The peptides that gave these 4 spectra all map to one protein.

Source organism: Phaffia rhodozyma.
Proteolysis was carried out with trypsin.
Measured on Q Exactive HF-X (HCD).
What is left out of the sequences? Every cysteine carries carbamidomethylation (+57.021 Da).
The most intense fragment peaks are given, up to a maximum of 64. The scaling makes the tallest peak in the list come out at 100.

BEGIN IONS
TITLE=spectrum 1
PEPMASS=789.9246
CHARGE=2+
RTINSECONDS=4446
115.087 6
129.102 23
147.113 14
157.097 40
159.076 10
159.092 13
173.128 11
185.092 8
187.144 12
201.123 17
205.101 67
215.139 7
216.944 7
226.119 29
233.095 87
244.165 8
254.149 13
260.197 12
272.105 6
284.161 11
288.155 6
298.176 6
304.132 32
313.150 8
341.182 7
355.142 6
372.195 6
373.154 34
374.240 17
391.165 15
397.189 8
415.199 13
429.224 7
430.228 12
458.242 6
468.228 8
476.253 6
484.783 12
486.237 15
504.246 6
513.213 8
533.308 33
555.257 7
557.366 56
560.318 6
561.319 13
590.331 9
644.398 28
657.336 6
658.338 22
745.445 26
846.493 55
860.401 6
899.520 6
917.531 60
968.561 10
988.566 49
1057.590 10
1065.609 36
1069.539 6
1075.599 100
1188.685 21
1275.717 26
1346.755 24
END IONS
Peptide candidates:
#1 TMASLSAATTSPSLLK | very high, 99%
Peak identities:
mz,ion
129.102,y1-H2O
147.113,y1
157.097,int(SP-CO)
159.076,int(AS)
173.128,int(SL-CO)
185.092,int(SP)
201.123,int(SL)
205.101,a2
233.095,b2
260.197,y2
288.155,int(SLS)
298.176,int(PSL)
304.132,b3
373.154,b4-H2O
391.165,b4
476.253,a5
486.237,b5-H2O
504.246,b5
557.366,y5
644.398,y6
745.445,y7
846.493,y8
899.520,y9-H2O
917.531,y9
988.566,y10
1057.590,y11-H2O
1075.599,y11
1188.685,y12
1275.717,y13
1346.755,y14

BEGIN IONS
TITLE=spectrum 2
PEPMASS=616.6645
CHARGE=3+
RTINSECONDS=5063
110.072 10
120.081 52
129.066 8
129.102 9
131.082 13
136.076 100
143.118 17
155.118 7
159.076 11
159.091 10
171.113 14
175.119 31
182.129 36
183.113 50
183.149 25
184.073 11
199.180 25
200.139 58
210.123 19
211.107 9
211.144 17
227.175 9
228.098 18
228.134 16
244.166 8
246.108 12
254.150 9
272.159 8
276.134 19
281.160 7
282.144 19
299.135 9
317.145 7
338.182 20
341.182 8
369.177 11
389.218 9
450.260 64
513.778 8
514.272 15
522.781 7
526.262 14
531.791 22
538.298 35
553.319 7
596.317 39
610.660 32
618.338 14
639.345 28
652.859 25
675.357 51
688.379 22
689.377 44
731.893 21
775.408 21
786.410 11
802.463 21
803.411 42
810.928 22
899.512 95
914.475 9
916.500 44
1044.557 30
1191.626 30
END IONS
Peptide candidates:
#1 QVASSALFQLQHSLYR | very high, 99%
Peak identities:
mz,ion
110.072,imm H
120.081,imm F
131.082,int(AS-CO)
136.076,imm Y
159.076,int(AS)
175.119,y1
200.139,a2
210.123,b2-H2O
211.107,b2-NH3
228.098,int(ASS-H2O)
228.134,b2
246.108,int(ASS)
254.150,int(SAL-H2O)
272.159,int(SAL)
276.134,int(FQ)
281.160,b3-H2O
282.144,b3-NH3
317.145,int(ASSA)
338.182,y2
369.177,b4-NH3
389.218,int(LFQ)
513.778,y8-H2O++
514.272,y8-NH3++
522.781,y8++
526.262,b6-H2O
538.298,y4
596.317,y9++
610.660,precursor-H2O+++
639.345,b7-H2O
652.859,y10++
675.357,y5
688.379,y11++
731.893,y12++
775.408,y13++
786.410,b8-H2O
803.411,y6
810.928,y14++
914.475,b9-H2O
916.500,y7
1044.557,y8
1191.626,y9
Probable second peptide in the scan: GIYPLANVMVR, 2+, precursor 616.85. Ions: b2 171.113, y5 618.338, y6 689.377, y7 802.463, y8 899.512

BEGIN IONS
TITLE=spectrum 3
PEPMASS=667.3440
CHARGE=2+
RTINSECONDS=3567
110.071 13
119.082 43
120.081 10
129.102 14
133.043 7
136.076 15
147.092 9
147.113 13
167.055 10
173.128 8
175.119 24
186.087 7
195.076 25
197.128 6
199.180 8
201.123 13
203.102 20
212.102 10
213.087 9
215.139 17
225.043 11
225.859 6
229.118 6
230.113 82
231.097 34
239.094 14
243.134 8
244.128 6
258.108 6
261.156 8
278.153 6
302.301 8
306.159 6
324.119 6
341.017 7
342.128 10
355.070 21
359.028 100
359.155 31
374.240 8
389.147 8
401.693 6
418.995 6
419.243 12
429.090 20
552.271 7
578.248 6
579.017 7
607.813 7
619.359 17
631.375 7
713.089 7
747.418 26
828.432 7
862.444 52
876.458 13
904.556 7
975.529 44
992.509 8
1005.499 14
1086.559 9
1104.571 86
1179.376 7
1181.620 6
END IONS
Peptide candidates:
#1 TQEIDQTVLMR | very high, 99%
Peak identities:
mz,ion
173.128,int(TV-CO)
175.119,y1
201.123,int(TV)
212.102,b2-H2O
213.087,b2-NH3
215.139,int(EI-CO)
229.118,int(ID)
230.113,b2
243.134,int(EI)
258.108,int(QE)
306.159,y2
342.128,b3-NH3
359.155,b3
419.243,y3
607.813,y10-H2O++
619.359,y5
747.418,y6
862.444,y7
975.529,y8
1086.559,y9-H2O
1104.571,y9
Probable second peptide in the scan: TEVENMSAVLNK, 2+, precursor 667.83. Ions: y1 147.113, b2 231.097, y2 261.156, y3 374.240, y6 631.375, y8 876.458, y9 1005.499

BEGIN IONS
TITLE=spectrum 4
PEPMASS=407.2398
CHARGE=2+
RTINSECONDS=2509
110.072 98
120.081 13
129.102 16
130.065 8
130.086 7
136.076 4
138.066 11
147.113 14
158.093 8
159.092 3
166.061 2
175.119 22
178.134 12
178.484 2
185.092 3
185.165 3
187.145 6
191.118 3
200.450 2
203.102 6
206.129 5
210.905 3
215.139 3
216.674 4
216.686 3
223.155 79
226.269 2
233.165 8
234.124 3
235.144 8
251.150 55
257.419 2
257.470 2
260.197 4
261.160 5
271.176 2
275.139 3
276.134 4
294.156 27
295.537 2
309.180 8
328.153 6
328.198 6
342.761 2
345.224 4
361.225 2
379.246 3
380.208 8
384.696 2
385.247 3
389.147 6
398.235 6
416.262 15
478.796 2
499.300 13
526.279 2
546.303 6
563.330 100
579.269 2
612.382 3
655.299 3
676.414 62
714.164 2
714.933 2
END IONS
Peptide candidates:
#1 HLFAGLR | very high, 99%
Peak identities:
mz,ion
110.072,imm H
120.081,imm F
158.093,y1-NH3
175.119,y1
223.155,a2
233.165,int(LF-CO)
251.150,b2
261.160,int(LF)
271.176,y2-NH3
276.134,int(FAG)
328.198,y3-NH3
345.224,y3
380.208,b3-H2O
398.235,precursor-H2O++
416.262,y4
526.279,b5
546.303,y5-NH3
563.330,y5
676.414,y6

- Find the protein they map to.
  U3 small nucleolar RNA-associated protein 10 (A0A0F7SYG8).